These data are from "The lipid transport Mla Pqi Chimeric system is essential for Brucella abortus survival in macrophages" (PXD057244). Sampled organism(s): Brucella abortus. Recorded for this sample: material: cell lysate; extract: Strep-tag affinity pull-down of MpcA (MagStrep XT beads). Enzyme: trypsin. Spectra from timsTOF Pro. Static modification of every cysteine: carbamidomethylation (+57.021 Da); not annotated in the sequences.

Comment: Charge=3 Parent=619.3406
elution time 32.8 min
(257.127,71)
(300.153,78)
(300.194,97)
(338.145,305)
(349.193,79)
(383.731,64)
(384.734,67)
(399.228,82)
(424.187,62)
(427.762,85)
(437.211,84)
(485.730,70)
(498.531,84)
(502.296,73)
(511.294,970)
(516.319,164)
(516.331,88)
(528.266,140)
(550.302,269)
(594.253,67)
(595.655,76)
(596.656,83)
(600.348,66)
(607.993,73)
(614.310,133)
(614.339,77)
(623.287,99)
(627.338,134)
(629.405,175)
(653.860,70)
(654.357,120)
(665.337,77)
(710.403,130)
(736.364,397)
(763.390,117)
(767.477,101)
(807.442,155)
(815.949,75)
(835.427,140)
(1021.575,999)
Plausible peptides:
1) AHEVIDAVPASHIVLER (very high)
PTMs: none; Error: +2.6 ppm; Matched intensity: 71%; Cleavages seen: 9 of 16; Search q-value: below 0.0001
Annotation:
y9+ 1021.575
y9++ 511.294
b7+ 736.364
b3+ 338.145
b5+ 550.302
y5+ 629.405
y4+ 516.319
a8+ 807.442
b8+ 835.427
b12++ 614.310
y13++ 710.403
b4+ 437.211
y3-H2O+ 399.228
internal IDA 300.153
b6+ 665.337
y15-NH3++ 815.949
y9-H2O++ 502.296
y12++ 653.860
y6++ 383.731